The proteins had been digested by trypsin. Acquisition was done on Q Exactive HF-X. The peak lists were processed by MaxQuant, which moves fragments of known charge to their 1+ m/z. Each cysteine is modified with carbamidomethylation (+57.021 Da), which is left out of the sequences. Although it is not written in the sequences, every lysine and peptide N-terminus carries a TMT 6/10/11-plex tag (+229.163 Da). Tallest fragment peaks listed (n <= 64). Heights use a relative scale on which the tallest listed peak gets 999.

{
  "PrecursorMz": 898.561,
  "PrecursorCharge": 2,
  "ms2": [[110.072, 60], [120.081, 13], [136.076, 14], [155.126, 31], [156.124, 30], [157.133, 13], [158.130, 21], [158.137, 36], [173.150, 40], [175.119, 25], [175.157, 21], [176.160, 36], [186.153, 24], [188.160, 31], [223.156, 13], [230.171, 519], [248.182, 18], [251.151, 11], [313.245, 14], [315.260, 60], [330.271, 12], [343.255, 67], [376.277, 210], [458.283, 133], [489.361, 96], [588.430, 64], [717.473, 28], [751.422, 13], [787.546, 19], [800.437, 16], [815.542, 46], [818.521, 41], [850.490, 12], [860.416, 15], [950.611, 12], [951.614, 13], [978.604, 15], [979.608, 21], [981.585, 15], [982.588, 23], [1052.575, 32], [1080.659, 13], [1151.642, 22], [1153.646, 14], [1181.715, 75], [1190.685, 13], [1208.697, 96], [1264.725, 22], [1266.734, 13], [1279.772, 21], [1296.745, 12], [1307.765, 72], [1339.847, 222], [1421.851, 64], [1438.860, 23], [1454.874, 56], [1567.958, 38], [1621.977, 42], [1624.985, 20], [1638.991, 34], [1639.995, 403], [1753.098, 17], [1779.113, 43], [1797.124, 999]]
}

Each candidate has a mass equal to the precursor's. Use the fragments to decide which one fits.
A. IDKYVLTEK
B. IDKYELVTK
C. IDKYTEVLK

Select C (IDKYTEVLK).

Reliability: 0.99
Assigned peaks:
| m/z | ion |
|---|---|
| 136.076 | immonium Y |
| 230.171 | whole tag |
| 315.260 | a1 |
| 343.255 | b1 |
| 376.277 | y1 |
| 458.283 | b2 |
| 489.361 | y2 |
| 588.430 | y3 |
| 717.473 | y4 |
| 751.422 | internal-KYTE |
| 787.546 | a3 |
| 815.542 | b3 |
| 818.521 | y5 |
| 950.611 | a4 |
| 951.614 | a4 iso1 |
| 978.604 | b4 |
| 981.585 | y6 |
| 1190.685 | b6-H2O |
| 1208.697 | b6 |
| 1279.772 | a7 |
| 1307.765 | b7 |